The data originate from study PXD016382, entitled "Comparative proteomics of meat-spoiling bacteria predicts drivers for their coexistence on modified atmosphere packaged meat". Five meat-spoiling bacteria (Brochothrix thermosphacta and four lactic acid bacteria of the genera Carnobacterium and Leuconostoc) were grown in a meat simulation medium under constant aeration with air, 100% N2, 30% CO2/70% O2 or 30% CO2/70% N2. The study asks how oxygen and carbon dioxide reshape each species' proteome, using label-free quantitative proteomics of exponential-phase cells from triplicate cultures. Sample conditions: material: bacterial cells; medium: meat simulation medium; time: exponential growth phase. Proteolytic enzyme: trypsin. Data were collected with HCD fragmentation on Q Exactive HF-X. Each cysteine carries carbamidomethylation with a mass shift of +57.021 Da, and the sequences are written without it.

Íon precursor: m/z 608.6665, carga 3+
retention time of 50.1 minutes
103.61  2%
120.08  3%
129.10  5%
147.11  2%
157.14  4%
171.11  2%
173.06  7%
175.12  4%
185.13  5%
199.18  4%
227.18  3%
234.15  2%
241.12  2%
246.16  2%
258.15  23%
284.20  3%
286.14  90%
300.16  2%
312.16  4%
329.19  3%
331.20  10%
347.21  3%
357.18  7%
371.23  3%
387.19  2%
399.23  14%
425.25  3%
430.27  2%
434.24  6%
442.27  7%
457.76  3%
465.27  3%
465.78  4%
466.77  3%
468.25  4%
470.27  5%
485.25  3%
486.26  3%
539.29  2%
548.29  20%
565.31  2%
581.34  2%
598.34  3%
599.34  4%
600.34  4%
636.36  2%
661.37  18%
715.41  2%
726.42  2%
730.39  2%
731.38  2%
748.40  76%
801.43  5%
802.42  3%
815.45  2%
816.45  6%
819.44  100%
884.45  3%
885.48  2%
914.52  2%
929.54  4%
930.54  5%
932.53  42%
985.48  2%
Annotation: y1 +K 147.11; y5 565.31; y9 985.48; y13 3+ 485.25; b3 +LKE 371.23; b6 +NQL 726.42; y1-H2O 129.10; y5-NH3 548.29; b4-NH3 468.25; b14-NH3 2+ 802.42; imm F 120.08
Top candidate: LKENQLLTGDFTLM[Oxidation]GK
Certainty: 0.90
Could also be: none found
Bonds covered: 5 of 15; Protein match: Signal peptidase I (lepB, A0AAW9JVG0); Protein positions: 149-164; Precursor neutral mass: 1822.978 Da; Order not shown by the fragments: L1-E3, N4-L6, T8-F11, T12-G15
Apparently also in the isolation window: DGILTFHVPSK, charge 2, m/z 607.34; its peaks: b2 173.06; y2 234.15; b3 286.14; y3 331.20; b4 399.23; y4 430.27; y7 815.45